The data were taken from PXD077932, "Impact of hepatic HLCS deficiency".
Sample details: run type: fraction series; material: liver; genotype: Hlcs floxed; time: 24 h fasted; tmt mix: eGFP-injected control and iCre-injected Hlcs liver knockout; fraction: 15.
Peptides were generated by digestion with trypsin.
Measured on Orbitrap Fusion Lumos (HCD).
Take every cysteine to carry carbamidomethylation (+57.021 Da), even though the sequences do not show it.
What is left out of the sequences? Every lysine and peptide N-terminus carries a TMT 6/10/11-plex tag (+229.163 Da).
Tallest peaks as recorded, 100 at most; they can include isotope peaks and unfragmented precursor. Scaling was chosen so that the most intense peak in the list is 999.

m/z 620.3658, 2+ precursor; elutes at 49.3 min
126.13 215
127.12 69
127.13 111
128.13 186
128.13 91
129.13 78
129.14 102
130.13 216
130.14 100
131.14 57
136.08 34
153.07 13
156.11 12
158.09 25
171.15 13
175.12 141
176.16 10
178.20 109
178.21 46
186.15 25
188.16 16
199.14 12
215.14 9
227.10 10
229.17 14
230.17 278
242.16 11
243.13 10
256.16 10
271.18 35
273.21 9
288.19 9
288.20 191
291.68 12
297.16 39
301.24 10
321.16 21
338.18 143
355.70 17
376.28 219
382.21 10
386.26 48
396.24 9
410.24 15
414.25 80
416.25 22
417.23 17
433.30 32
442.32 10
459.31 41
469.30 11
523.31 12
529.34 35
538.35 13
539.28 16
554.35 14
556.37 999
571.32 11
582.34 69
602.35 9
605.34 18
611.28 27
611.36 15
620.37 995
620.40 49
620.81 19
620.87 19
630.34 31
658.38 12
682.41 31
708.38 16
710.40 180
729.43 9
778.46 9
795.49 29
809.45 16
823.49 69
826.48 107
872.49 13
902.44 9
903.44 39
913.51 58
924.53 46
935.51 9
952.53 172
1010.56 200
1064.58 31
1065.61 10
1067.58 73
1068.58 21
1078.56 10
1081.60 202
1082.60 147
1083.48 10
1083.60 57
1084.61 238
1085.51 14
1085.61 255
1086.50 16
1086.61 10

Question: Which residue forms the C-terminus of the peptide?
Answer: Arginine, symbol R.

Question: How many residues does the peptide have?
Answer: Number of residues: 9.

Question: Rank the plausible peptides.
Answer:
1. PSPAQLELR (confident)

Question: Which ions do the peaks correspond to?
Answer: 175.12 = y1, 288.20 = y2, 658.38 = y5, 729.43 = y6, 826.48 = y7, 913.51 = y8, 414.25 = b2, 582.34 = b4, 710.40 = b5, 823.49 = b6, 952.53 = b7, 1065.61 = b8, 158.09 = y1-NH3, 271.18 = y2-NH3, 809.45 = y7-NH3, 396.24 = b2-H2O, 935.51 = b7-NH3, 386.26 = a2, 554.35 = a4, 682.41 = a5, 795.49 = a6, 924.53 = a7, 611.36 = p-H2O^2, 620.37 = p^2, 297.16 = PAQ internal, 410.24 = PAQL internal, 539.28 = PAQLE internal, 230.17 = intact tag, 126.13 = tag reporter, 127.12 = tag reporter, 127.13 = tag reporter, 128.13 = tag reporter, 128.13 = tag reporter, 129.13 = tag reporter, 129.14 = tag reporter, 130.13 = tag reporter, 130.14 = tag reporter, 131.14 = tag reporter, 620.87 = p^2 M+1

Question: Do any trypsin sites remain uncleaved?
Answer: Count: 0.

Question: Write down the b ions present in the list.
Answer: b2, b4, b5, b6, b7 and b8.

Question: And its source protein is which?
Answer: Pyridoxal kinase (Pdxk, Q8K183), residues 284 to 292.

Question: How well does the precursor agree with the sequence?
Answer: A theoretical m/z of 620.3666 puts the error at -1.2 ppm.